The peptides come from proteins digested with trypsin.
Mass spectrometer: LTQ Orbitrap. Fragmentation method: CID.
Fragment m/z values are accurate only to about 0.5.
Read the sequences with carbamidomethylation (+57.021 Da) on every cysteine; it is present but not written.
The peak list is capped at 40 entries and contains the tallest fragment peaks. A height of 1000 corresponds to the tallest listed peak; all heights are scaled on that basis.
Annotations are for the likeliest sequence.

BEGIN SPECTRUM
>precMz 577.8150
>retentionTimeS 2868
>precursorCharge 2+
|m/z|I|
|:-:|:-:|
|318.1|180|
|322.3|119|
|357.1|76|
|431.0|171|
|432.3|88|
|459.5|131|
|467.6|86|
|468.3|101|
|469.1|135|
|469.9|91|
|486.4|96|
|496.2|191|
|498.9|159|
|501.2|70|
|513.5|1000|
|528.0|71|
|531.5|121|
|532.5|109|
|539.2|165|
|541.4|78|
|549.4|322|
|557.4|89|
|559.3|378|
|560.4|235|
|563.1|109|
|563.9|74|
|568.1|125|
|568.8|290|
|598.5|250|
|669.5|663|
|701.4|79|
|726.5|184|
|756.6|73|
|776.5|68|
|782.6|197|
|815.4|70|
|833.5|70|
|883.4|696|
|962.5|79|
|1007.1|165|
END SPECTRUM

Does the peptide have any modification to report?
No modifications to list.

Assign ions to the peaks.
322.3	y2
598.5	y4
669.5	y5
782.6	y6
498.9	y8++
486.4	b5
557.4	b6
833.5	b8
468.3	b5-H2O
815.4	b8-H2O
568.8	precursor-H2O++

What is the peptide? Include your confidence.
TGITIAEFFR - 99%

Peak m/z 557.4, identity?
It is b6 at m/z 557.4: the first 6 residues (TGITIA), charge 1+.